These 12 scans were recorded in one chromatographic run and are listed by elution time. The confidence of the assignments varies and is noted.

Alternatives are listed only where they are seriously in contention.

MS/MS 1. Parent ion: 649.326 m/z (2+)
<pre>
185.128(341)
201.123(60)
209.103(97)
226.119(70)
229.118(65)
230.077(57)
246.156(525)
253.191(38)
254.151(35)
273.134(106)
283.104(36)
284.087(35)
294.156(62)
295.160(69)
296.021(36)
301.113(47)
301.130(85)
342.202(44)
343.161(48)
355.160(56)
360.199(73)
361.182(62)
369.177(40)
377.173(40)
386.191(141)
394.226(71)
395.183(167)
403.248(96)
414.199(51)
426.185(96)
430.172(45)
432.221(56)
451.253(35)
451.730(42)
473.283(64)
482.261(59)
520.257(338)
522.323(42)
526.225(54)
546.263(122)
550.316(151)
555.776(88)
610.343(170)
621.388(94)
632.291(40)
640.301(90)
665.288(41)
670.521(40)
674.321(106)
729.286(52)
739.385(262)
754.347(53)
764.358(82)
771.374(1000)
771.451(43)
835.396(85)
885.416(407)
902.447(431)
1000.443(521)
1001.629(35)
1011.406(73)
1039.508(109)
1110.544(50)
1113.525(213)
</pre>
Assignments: 246.156: y2 +AR, 361.182: y3 +D, 432.221: y4 +A, 546.263: y5 +N, 674.321: y6 +Q, 771.374: y7 +P, 386.191: y7++, 885.416: y8 +N, 1000.443: y9 +D, 1113.525: y10 +L, 185.128: b2 +AL, 754.347: y7-NH3, 201.123: internal LD-CO, 226.119: internal PQ, 229.118: internal LD, 230.077: internal DN, 301.113: internal NAD, 342.202: internal LLD, 343.161: internal LDN, 526.225: internal PQNAD
Best match: ALLDNPQNADAR
ID confidence: 0.99

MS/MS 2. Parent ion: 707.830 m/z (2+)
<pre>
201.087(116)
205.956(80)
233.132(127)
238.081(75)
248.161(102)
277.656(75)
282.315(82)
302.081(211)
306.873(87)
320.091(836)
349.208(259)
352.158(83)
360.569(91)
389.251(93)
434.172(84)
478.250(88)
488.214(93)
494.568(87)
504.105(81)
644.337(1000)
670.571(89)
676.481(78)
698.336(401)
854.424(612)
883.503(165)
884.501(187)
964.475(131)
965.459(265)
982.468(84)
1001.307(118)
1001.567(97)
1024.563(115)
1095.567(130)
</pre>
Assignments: 248.161: y2 +TK, 349.208: y3 +T, 478.250: y4 +E, 698.336: y6 +GY, 854.424: y8 +GV, 1095.567: y10 +LQ, 320.091: b3 +DGM(ox), 964.475: y9-H2O, 965.459: y9-NH3, 302.081: b3-H2O
Best match: DGM(ox)LQGVGYETTK
ID confidence: 0.99

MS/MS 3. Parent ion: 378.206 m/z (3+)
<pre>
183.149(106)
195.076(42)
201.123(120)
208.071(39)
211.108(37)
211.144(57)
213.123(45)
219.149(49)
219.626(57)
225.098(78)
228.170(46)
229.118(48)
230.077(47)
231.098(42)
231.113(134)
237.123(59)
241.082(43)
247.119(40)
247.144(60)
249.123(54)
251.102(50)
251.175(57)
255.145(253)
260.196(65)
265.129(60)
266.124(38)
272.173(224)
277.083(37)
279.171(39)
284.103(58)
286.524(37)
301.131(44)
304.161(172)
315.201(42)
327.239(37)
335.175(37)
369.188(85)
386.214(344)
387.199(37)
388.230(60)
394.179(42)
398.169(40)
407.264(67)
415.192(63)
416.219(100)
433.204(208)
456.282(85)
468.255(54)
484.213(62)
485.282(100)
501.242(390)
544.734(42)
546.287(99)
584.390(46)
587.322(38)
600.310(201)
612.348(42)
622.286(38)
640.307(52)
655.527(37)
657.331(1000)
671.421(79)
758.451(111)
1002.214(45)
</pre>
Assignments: 304.161: y2 +ER, 433.204: y3 +E, 546.287: y4 +I, 228.170: b2 +KV, 327.239: b3 +V, 456.282: b4 +E, 587.322: b5 +M, 415.192: y3-H2O, 211.144: b2-NH3
Best match: KVVEMIEER
ID confidence: 0.90

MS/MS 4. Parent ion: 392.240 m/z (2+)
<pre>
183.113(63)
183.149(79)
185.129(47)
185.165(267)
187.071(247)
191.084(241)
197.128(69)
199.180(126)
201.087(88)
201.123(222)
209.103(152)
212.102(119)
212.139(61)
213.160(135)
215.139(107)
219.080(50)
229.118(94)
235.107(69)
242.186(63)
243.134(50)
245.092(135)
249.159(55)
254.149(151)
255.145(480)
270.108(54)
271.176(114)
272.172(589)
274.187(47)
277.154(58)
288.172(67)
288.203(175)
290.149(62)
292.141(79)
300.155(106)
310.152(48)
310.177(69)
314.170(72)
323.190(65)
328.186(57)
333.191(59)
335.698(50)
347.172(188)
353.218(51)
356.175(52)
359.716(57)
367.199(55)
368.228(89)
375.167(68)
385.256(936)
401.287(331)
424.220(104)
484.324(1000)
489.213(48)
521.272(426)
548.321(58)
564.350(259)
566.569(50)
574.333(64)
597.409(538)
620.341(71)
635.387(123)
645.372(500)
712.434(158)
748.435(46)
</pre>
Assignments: 272.172: y2 +PR, 385.256: y3 +I, 484.324: y4 +V, 597.409: y5 +L, 712.434: y6 +D, 187.071: b2 +AD, 300.155: b3 +L, 255.145: y2-NH3, 368.228: y3-NH3, 185.165: internal LV-CO, 201.123: internal DL-CO, 213.160: internal LV, 229.118: internal DL, 328.186: internal DLV
Best match: ADLVIPR
ID confidence: 0.99

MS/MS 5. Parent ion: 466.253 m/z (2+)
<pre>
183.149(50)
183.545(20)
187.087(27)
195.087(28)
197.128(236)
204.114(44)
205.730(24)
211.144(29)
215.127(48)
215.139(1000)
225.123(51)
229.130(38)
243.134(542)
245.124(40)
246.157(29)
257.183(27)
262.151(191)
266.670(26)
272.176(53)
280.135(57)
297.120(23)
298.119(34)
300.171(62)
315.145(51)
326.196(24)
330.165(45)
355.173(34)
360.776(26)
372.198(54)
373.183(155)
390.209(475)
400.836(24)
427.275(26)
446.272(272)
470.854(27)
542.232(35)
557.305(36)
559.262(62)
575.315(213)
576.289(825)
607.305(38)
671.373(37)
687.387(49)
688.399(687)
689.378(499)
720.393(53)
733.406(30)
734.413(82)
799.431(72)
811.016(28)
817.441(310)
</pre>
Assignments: 262.151: y2 +SR, 390.209: y3 +Q, 576.289: y4 +W, 689.378: y5 +L, 243.134: b2 +EL, 245.124: y2-NH3, 372.198: y3-H2O, 373.183: y3-NH3, 559.262: y4-NH3, 280.135: y4-NH3++, 225.123: b2-H2O, 215.139: a2, 272.176: internal LW-CO, 300.171: internal LW, 315.145: internal WQ
Best match: ELLWQSR
ID confidence: 0.99
Probably mixed in: IELESLAR (2+), giving 246.157: y2, 446.272: y4, 575.315: y5, 688.399: y6, 817.441: y7

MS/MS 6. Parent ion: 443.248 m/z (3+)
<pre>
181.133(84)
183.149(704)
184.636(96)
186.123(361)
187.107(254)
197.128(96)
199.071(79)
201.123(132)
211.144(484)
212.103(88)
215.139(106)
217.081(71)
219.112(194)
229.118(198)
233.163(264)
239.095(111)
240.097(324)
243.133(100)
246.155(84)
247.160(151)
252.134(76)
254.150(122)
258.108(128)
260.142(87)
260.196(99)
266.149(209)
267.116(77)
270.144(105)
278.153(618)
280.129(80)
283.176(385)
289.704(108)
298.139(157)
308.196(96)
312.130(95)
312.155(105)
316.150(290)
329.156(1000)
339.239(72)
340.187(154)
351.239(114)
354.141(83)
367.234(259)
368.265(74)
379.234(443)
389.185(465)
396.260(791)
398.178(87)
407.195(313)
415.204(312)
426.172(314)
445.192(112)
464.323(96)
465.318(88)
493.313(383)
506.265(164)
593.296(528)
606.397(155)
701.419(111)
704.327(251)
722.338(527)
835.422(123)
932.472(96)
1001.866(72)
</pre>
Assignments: 278.153: y2 +MK, 407.195: y3 +E, 506.265: y4 +V, 593.296: y5 +S, 722.338: y6 +E, 835.422: y7 +L, 932.472: y8 +P, 186.123: b2 +GK, 283.176: b3 +P, 396.260: b4 +L, 493.313: b5 +P, 247.160: b5++, 606.397: b6 +L, 260.142: y2-H2O, 389.185: y3-H2O, 704.327: y6-H2O, 266.149: b3-NH3, 379.234: b4-NH3, 368.265: a4, 465.318: a5, 183.149: internal PL-CO, 187.107: internal SV, 199.071: internal ES-H2O, 201.123: internal VE-CO, 211.144: internal PL, 215.139: internal LE-CO, 217.081: internal ES, 229.118: internal VE, 243.133: internal LE, 298.139: internal ESV-H2O, 308.196: internal PLP, 316.150: internal ESV, 339.239: internal KPL, 340.187: internal PLE, 445.192: internal ESVE
Best match: GKPLPLESVEMK
ID confidence: 0.99

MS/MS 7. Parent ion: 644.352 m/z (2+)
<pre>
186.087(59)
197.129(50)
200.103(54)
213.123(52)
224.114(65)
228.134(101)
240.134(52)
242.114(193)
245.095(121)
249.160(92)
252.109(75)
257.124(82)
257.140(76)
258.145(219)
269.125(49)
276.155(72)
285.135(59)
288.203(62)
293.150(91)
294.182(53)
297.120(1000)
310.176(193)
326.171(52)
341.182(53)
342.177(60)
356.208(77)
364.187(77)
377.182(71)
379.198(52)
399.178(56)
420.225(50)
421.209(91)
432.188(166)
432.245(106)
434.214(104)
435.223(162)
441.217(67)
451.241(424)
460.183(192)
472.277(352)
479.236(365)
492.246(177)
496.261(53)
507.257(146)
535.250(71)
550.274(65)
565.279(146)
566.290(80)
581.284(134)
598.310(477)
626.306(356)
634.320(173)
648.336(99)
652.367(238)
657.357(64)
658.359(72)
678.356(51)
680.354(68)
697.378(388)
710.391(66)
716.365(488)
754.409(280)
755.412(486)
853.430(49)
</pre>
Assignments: 276.155: y2 +EK, 657.357: y6, 754.409: y7 +P, 258.145: b3 +SGI, 421.209: b4 +Y, 240.134: b3-H2O, 710.391: b7-H2O
Best match: SGIYLPPGVQEK
ID confidence: 0.90

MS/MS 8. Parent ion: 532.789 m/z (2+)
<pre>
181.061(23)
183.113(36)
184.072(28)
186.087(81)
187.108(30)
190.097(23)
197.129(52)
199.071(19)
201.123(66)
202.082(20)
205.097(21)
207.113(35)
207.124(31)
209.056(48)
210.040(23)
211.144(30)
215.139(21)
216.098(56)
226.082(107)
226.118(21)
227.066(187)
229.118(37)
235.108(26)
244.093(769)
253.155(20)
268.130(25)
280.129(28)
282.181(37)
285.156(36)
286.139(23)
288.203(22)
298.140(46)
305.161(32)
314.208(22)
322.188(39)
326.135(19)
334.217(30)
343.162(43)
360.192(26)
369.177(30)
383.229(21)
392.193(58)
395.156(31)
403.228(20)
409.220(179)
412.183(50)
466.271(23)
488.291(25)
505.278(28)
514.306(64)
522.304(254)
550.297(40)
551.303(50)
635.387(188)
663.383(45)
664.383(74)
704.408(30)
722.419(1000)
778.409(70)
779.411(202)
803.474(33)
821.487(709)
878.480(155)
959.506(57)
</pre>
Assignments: 322.188: y2 +FR, 409.220: y3 +S, 522.304: y4 +I, 635.387: y5 +L, 722.419: y6 +S, 821.487: y7 +V, 244.093: b2 +DQ, 343.162: b3 +V, 305.161: y2-NH3, 392.193: y3-NH3, 505.278: y4-NH3, 704.408: y6-H2O, 803.474: y7-H2O, 466.271: y8-H2O++, 226.082: b2-H2O, 227.066: b2-NH3, 326.135: b3-NH3, 412.183: b4-H2O, 216.098: a2, 183.113: internal SL-H2O, 187.108: internal VS, 201.123: internal SL, 207.113: internal SF-CO, 235.108: internal SF, 314.208: internal SLI
Best match: DQVSLISFR
ID confidence: 0.99
Probably mixed in: NAVDLFIDR (2+), giving 186.087: b2, 285.156: b3, 403.228: y3, 550.297: y4, 663.383: y5, 778.409: y6

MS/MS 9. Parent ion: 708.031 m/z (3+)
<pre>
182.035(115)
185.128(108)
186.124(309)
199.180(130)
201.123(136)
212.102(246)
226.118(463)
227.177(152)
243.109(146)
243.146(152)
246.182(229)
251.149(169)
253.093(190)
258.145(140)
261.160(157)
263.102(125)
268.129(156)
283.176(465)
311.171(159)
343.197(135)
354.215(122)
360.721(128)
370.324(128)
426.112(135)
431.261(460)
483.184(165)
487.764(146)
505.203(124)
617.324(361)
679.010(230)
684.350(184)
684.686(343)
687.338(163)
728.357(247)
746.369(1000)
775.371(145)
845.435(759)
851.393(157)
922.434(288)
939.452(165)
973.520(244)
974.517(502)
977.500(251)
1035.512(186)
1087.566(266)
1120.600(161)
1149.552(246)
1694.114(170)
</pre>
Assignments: 246.182: y2 +VK, 431.261: y4 +AN, 617.324: y6 +AD, 746.369: y7 +E, 845.435: y8 +V, 973.520: y9 +K, 1087.566: y10 +N, 977.500: y17++, 684.350: y18+++ +P, 226.118: b3 +APG, 354.215: b4 +K, 775.371: b7 +YEE, 922.434: b8 +F, 1035.512: b9 +L, 1149.552: b10 +N, 343.197: y3-NH3, 728.357: y7-H2O, 186.124: internal GK, 243.146: internal NK, 261.160: internal FL, 283.176: internal PGK, 684.686: y18+++ iso1
Best match: APGKYEEFLNKVEADANVK
ID confidence: 0.99

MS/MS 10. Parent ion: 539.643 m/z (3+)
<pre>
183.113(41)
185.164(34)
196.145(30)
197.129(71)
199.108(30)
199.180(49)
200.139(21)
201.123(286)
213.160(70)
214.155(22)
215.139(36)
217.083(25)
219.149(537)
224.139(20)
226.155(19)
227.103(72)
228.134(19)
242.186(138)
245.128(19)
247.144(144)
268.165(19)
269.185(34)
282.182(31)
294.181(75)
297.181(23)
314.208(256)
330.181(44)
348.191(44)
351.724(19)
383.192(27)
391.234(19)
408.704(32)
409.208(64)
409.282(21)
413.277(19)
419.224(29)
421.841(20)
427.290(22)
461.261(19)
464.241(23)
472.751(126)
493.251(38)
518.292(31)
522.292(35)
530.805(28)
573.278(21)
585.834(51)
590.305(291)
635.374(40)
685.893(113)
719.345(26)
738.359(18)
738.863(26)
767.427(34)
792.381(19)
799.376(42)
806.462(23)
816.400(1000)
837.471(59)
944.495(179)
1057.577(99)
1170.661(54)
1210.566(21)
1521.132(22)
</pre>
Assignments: 493.251: y4, 590.305: y5 +P, 719.345: y6 +E, 816.400: y7 +P, 408.704: y7++, 944.495: y8 +K, 472.751: y8++, 1057.577: y9 +L, 1170.661: y10 +L, 585.834: y10++, 635.374: y11++ +V, 685.893: y12++ +T, 247.144: b2 +FV, 348.191: b3 +T, 573.278: y5-NH3, 799.376: y7-NH3, 464.241: y8-NH3++, 330.181: b3-H2O, 219.149: a2, 183.113: internal VT-H2O, 185.164: internal VL-CO, 199.108: internal PE-CO, 201.123: internal VT, 213.160: internal VL, 226.155: internal KP, 227.103: internal PE, 242.186: internal LK, 245.128: internal PF, 314.208: internal TVL, 413.277: internal VTVL, 427.290: internal TVLL
Best match: FVTVLLKPEPFGNR
ID confidence: 0.99

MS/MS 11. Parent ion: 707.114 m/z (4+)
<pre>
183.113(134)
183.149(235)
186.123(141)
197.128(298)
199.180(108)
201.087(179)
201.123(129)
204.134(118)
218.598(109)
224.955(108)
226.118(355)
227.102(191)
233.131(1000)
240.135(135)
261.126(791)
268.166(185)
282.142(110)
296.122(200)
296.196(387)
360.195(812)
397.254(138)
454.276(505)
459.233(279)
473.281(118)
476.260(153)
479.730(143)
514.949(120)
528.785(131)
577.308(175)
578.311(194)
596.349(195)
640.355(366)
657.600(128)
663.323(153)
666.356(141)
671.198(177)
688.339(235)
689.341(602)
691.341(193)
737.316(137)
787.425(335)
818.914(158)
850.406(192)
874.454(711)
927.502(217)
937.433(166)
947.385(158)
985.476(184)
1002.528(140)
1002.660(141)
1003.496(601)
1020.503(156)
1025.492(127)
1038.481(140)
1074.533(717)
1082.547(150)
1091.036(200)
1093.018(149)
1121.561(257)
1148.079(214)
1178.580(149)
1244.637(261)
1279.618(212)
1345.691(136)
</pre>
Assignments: 397.254: y3 +HLK, 454.276: y4 +G, 640.355: y5 +W, 787.425: y6 +F, 874.454: y7 +S, 1003.496: y8 +E, 1074.533: y9 +A, 1244.637: y11 +GL, 1345.691: y12 +T, 1091.036: y20++, 261.126: b2 +M(ox)L, 360.195: b3 +V, 691.341: b13++, 197.128: b2-CH4SO, 296.196: b3-CH4SO, 1178.580: b11-NH3, 233.131: a2, 183.113: internal VT-H2O, 201.087: internal AE, 201.123: internal VT
Best match: M(ox)LVTAIGNIEHDAVTGLAESFWGHLK
ID confidence: 0.99

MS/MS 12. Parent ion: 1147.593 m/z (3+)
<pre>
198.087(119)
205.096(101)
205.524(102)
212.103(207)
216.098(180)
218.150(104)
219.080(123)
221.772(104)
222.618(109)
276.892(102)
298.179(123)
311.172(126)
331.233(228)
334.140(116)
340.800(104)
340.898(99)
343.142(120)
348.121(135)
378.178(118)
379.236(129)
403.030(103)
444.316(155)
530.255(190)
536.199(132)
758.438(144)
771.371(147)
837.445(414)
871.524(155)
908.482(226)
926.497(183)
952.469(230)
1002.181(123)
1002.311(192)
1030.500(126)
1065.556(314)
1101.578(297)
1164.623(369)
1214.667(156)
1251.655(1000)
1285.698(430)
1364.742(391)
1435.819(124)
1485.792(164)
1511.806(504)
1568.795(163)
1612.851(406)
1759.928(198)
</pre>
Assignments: 218.150: y2 +AK, 331.233: y3 +L, 444.316: y4 +I, 758.438: y7 +NAE, 871.524: y8 +L, 1101.578: y10 +DD, 1214.667: y11 +L, 1285.698: y12 +A, 1485.792: y14 +AE, 530.255: b6, 926.497: b10, 908.482: b10-H2O, 311.172: internal VPN, 343.142: internal PNM, 348.121: internal M(ox)AE
Best match: AVGSSQPISVPNMVLNTIM(ox)AEALDDLNAEILAK
ID confidence: 0.60
Runners-up: AVGSSQPISVPNM(ox)VLNTIMAEALDDLNAEILAK [0.25]

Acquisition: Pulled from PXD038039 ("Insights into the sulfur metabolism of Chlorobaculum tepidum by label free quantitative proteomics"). Origin (species): Chlorobaculum tepidum TLS. Experimental condition: material: whole cell lysate; time: 20 hours post incubation. Proteins were subjected to digestion with trypsin. Fragmentation technique: HCD.